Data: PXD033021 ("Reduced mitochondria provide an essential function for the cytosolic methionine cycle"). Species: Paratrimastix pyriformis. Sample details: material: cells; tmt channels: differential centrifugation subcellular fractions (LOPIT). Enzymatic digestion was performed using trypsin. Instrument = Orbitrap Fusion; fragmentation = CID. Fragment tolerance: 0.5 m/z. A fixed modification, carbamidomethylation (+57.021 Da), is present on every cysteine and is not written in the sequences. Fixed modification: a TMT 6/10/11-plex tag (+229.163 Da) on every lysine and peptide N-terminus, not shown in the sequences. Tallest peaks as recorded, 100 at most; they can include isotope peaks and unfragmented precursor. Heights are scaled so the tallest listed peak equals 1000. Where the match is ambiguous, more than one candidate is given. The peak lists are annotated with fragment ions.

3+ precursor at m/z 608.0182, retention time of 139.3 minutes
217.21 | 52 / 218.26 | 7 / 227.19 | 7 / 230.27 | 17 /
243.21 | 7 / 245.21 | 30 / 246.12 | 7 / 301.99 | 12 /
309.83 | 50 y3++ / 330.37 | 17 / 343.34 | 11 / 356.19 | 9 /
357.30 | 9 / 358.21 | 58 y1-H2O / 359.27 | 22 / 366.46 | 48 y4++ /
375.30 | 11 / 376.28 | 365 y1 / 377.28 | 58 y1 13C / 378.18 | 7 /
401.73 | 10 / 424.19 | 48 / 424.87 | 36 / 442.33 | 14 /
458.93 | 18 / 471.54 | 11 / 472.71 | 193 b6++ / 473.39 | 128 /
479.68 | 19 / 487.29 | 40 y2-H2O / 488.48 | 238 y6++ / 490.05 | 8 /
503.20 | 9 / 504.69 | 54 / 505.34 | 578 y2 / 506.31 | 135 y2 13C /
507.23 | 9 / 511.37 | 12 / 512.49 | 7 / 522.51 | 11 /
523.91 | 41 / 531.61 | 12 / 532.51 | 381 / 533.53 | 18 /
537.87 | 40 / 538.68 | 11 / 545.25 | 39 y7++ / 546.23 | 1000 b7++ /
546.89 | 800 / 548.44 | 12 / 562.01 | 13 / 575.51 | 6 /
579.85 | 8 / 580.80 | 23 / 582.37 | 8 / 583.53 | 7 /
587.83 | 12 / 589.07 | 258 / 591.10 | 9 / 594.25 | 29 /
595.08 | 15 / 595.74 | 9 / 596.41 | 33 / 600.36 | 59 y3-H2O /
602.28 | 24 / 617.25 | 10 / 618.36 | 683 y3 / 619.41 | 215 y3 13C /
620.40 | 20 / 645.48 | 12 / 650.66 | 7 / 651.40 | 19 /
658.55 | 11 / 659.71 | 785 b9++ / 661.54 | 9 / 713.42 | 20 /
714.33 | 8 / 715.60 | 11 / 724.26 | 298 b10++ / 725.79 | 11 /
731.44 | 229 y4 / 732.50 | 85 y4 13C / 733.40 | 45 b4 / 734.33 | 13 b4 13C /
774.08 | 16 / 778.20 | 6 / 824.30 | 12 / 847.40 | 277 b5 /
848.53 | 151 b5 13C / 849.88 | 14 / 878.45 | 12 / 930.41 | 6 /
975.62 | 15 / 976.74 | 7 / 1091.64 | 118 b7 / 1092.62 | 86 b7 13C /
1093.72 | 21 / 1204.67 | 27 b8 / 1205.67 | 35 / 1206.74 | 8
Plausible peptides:
1) IVCMNPFIIEK - secure
PTMs: only the fixed ones; Chemical formula: C78[13C]8H142N16[15N]2O20S2; Bonds covered: 7 of 10; Protein match: 60S ribosomal protein L10 (PAPYR_5334, A0ABQ8UHV8); Protein positions: 199-209; Organism: Paratrimastix pyriformis; Measured neutral mass: 1821.033 Da; Stretches of unproven order: I1-M4